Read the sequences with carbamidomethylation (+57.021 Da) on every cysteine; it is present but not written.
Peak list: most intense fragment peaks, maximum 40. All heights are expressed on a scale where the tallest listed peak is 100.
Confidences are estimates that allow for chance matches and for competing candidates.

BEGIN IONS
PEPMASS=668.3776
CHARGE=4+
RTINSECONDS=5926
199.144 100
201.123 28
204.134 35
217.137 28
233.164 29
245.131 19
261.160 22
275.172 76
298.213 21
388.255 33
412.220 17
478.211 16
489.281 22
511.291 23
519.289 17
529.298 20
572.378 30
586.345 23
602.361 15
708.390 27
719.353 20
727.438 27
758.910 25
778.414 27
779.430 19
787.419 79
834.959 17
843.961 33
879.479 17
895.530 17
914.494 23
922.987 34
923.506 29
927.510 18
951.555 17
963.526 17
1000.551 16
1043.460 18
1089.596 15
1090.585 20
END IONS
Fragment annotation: b2 at 199.14, y15²⁺ at 787.42, y3 at 275.17, y2 at 204.13, y18²⁺ at 922.99, y16²⁺ at 843.96, y4 at 388.26, y6 at 572.38, internal-VT at 201.12, y15-H2O²⁺ at 778.41, b8 at 727.44, y13²⁺ at 708.39, y14²⁺ at 758.91, y18-NH3²⁺ at 914.49, b3 at 298.21, y17²⁺ at 879.48, y16-H2O²⁺ at 834.96, y19-H2O²⁺ at 963.53, b10-H2O at 895.53, y9 at 1000.55
Leading candidate: VVVTGTGLVSALGTGTEKNWQALIAGK 0.99
Modified residues: none | Molecular formula: C119H200N32O37 | Monoisotopic mass: 2669.4752 Da | Species: Myxococcus xanthus | Measured neutral mass: 2669.481 Da | Stretches of unproven order: T4-L8, G15-K18, N19-Q21, A22-L23, G26-K27

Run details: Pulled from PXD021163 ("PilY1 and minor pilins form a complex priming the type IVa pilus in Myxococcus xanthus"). The sample comes from Myxococcus xanthus DK 1622. Sample details: strain: DK1622 derivative. The protein sample was treated with trypsin for digestion. The mass spectrometer used for acquisition was Q Exactive.